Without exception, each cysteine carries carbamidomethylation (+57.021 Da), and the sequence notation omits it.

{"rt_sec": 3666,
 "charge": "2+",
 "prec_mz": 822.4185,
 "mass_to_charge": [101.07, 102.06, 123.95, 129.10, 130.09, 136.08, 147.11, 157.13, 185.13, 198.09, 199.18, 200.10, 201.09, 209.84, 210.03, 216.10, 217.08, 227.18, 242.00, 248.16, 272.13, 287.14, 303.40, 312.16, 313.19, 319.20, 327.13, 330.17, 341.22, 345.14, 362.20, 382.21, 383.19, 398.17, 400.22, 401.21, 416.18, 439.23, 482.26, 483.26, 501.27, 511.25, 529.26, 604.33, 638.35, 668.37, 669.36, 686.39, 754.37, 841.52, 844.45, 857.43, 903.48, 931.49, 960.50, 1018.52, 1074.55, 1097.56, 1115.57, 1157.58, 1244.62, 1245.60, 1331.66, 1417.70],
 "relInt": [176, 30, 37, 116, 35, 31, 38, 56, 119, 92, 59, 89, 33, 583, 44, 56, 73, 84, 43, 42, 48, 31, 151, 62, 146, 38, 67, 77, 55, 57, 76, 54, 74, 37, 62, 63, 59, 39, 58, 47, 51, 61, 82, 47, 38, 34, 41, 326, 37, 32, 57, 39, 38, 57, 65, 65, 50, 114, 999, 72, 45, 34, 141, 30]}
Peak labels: [(147.11, "y1 +K"), (248.16, "y2 +T"), (362.20, "y3 +N"), (686.39, "y6 +PNL"), (844.45, "y8 +GT"), (931.49, "y9 +S"), (1018.52, "y10 +S"), (1115.57, "y11 +P"), (1244.62, "y12 +E"), (1331.66, "y13 +S"), (185.13, "b2 +IA"), (313.19, "b3 +Q"), (400.22, "b4 +S"), (529.26, "b5 +E"), (129.10, "y1-H2O"), (130.09, "y1-NH3"), (668.37, "y6-H2O"), (669.36, "y6-NH3"), (1097.56, "y11-H2O"), (382.21, "b4-H2O"), (383.19, "b4-NH3"), (511.25, "b5-H2O"), (157.13, "a2"), (501.27, "a5"), (198.09, "QS-H2O internal"), (200.10, "AQ internal"), (216.10, "QS internal"), (217.08, "SE internal"), (272.13, "PSS internal"), (287.14, "AQS internal"), (327.13, "QSE-H2O internal"), (345.14, "QSE internal"), (416.18, "AQSE internal"), (439.23, "PNLN internal"), (101.07, "imm Q"), (102.06, "imm E")]
Top hit: IAQSEPSSGTPNLNTK (99%)
PTMs: none | Molecular formula: C68H114N20O27 | Precursor mass error: +3.8 ppm | Intensity explained: 65% | Cleavages seen: 11 of 15 | Protein: GM01519p (Pld3, Q9VIF2)

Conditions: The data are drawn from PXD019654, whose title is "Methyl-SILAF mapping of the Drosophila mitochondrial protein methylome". The sample originates from Drosophila melanogaster. Proteolytic enzyme: trypsin. Fragmented by HCD.